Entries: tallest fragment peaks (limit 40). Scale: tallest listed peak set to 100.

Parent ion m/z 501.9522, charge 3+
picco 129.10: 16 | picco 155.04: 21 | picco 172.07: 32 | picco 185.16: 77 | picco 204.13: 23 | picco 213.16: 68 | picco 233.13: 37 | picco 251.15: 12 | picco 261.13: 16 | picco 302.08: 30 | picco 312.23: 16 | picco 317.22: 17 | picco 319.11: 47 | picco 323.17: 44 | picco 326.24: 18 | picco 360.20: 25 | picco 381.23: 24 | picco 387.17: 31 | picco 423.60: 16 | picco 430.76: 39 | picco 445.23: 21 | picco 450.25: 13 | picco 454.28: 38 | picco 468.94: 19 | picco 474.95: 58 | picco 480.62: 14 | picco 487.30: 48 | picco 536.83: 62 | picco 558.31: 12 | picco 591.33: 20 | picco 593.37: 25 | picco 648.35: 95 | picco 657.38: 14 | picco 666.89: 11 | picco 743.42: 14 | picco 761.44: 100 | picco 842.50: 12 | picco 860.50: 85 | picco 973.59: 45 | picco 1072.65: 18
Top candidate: GNM(+15.99)IVIVLGHHLGK
How sure: 99%
Lower-ranked matches: n/a
Modified residues: oxidation on M3
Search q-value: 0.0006
Termini: one end was not made by the enzyme
Marked peaks: y7 at 761.44, y6 at 648.35, y8 at 860.50, internal-IV-CO at 185.16, internal-IV at 213.16, y10^2 at 536.83, y9^2 at 487.30, b3 at 319.11, y9 at 973.59, y8^2 at 430.76, y4 at 454.28, internal-M(+15.99)I-CO at 233.13, b2 at 172.07, b3-NH3 at 302.08, y11^2 at 593.37, internal-M(+15.99)IV at 360.20, y7^2 at 381.23, y2 at 204.13, b2-NH3 at 155.04, internal-LGHH at 445.23, y5 at 591.33, internal-IVI at 326.24, y10 at 1072.65, y3 at 317.22, internal-M(+15.99)I at 261.13, internal-VIV at 312.23, y1-H2O at 129.10, prec-CH4SO^3 at 480.62, b7 at 743.42, internal-HL at 251.15, y12^2 at 666.89

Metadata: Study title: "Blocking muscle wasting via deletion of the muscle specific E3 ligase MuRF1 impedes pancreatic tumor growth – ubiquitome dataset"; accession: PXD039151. Sample: Mus musculus. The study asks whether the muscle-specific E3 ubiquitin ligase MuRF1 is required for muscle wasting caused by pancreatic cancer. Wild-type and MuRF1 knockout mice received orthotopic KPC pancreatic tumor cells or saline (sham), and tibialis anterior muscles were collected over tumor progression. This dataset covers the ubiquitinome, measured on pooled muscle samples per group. The sample: material: tibialis anterior muscle (pooled); extract: diGly (K-ε-GG) ubiquitin remnant peptide enrichment. Protease used: trypsin. Mass spectrometer: Orbitrap Fusion Lumos. Fragmentation method: HCD.